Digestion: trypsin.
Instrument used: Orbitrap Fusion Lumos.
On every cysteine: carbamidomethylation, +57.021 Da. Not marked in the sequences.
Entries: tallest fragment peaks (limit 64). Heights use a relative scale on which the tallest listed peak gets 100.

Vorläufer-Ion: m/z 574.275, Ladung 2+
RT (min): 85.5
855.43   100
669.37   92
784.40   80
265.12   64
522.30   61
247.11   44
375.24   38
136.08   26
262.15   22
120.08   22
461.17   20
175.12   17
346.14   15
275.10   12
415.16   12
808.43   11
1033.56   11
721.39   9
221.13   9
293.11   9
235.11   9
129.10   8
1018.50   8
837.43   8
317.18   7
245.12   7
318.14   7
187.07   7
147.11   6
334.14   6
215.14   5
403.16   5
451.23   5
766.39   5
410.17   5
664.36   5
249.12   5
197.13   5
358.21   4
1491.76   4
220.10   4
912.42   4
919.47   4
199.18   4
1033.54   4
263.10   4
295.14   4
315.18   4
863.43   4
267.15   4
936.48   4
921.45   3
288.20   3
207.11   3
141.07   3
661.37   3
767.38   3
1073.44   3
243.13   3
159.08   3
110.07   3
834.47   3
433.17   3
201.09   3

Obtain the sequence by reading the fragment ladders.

The uncharged mass of the precursor at m/z 574.275 (2+) is 1146.535 Da.

Series: y; read from: C-terminus; start: water plus a proton (19.018):
y1 175.12: +156.10 = R
y2 262.15: +87.03 = S
y3 375.24: +113.09 = L/I
y4 522.30: +147.06 = F
y5 669.37: +147.07 = F
y6 784.40: +115.03 = D
y7 855.43: +71.03 = A
y8 1018.50: +163.07 = Y
Remainder from the last y ion to MH+: 129.04 = E

Assigned peptide EYADFFLSR, theoretical mass 1146.535 Da. Note that the steps do not separate L from I.

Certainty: 0.99
Peak assignments:
| m/z | ion |
|---|---|
| 855.43 | y7 |
| 669.37 | y5 |
| 784.40 | y6 |
| 265.12 | a2 |
| 522.30 | y4 |
| 375.24 | y3 |
| 136.08 | immonium Y |
| 262.15 | y2 |
| 120.08 | immonium F |
| 461.17 | b4-H2O |
| 175.12 | y1 |
| 346.14 | b3-H2O |
| 275.10 | b2-H2O |
| 293.11 | b2 |
| 235.11 | internal-YA |
| 1018.50 | y8 |
| 837.43 | y7-H2O |
| 245.12 | y2-NH3 |
| 187.07 | internal-AD |
| 334.14 | internal-ADF |
| 766.39 | y6-H2O |
| 410.17 | internal-DFF |
| 358.21 | y3-NH3 |
| 263.10 | internal-DF |
| 295.14 | internal-FF |
| 267.15 | internal-FF-CO |
| 207.11 | internal-YA-CO |
| 767.38 | y6-NH3 |
| 159.08 | internal-AD-CO |